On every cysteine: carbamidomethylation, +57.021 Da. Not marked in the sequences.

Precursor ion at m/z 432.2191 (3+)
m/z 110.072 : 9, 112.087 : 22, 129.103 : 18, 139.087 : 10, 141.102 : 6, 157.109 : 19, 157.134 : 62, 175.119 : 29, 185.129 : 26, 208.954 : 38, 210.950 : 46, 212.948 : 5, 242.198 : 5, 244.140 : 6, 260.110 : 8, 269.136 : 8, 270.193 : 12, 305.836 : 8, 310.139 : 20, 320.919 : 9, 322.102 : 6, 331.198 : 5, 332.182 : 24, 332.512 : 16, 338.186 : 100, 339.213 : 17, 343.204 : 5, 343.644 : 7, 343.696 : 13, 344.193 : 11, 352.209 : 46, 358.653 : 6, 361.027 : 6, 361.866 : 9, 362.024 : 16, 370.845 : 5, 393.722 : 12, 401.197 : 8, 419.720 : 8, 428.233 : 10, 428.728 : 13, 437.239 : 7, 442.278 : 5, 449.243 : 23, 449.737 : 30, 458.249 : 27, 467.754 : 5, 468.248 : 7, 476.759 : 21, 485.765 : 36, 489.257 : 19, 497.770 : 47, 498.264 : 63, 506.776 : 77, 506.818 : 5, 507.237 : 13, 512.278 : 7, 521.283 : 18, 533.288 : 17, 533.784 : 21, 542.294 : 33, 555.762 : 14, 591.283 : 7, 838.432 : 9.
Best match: IAPPDRRFS[Phospho]R
Probability correct: 0.99
Backbone bonds with an ion: 5 of 9
Observed mass: 1293.635 Da
Order not fixed by the main ion series: P4-D5, R6-S9
Ion assignments: 112.087 imm(R-NH3), 157.109 y1-H2O, 157.134 a2, 175.119 y1, 185.129 b2, 244.140 y2-H3PO4, 310.139 internal PPD, 352.209 y5-H3PO4^2, 370.845 y8^3, 401.197 y5^2, 428.233 internal DRR, 458.249 y7-H3PO4^2, 506.776 y8-H3PO4^2, 507.237 y7^2, 542.294 y9-H3PO4^2, 555.762 y8^2, 591.283 y9^2

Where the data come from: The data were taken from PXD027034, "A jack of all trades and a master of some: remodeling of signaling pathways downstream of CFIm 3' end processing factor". The sample was prepared from Homo sapiens. Conditions of this sample: material: cultured cells (cell line). Acquired on Q Exactive HF.